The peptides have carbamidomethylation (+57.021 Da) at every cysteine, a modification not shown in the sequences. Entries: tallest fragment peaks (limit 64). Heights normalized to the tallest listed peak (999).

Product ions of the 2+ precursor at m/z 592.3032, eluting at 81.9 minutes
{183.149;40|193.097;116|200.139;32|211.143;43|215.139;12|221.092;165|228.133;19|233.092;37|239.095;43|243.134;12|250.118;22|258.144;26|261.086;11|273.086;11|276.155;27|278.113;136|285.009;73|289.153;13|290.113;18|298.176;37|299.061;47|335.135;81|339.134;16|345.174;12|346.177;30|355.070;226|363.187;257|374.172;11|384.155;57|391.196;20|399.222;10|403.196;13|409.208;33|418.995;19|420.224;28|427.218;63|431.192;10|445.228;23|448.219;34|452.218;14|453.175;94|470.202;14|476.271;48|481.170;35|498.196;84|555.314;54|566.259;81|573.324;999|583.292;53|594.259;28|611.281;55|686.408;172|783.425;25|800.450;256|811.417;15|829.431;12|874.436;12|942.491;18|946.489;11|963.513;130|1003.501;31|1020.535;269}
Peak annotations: 276.155 y2; 363.187 y3; 476.271 y4; 573.324 y5; 686.408 y6; 800.450 y7; 963.513 y8; 1020.535 y9; 221.092 b2; 384.155 b3; 498.196 b4; 611.281 b5; 258.144 y2-H2O; 345.174 y3-H2O; 555.314 y5-H2O; 783.425 y7-NH3; 946.489 y8-NH3; 1003.501 y9-NH3; 481.170 b4-NH3; 594.259 b5-NH3; 193.097 a2; 470.202 a4; 583.292 precursor-H2O^2; 183.149 int IP-CO; 200.139 int NI-CO; 211.143 int IP; 228.133 int NI; 250.118 int YN-CO; 278.113 int YN; 298.176 int PIS; 335.135 int GYN; 391.196 int YNI; 427.218 int PISE; 448.219 int GYNI
Assignment: YGYNIPISEK
Est. probability: 99%
Not ruled out: none
Mods: none; Molecular formula: C55H82N12O17; Monoisotopic mass: 1182.5921 Da; Backbone bonds with an ion: 8 of 9; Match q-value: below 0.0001; Source protein: 4Fe-4S ferredoxin-type domain-containing protein (aq_391, O66712); Location: 10-19; Order not fixed by the main ion series: E9-K10

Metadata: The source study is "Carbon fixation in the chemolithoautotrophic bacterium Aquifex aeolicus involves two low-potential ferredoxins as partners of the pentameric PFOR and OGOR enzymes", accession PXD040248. Origin (species): Aquifex aeolicus. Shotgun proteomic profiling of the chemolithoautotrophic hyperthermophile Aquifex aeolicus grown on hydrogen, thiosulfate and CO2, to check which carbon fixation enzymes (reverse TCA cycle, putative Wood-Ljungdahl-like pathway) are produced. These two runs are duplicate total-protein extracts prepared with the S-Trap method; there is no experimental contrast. Conditions of this sample: strain: VF5; material: cells; medium: SME mineral medium with thiosulfate under H2/CO2; time: late exponential phase; extract: total protein extract (5% SDS), S-Trap digestion. Proteolytic enzyme: trypsin. How were the spectra acquired? On Q Exactive, using HCD.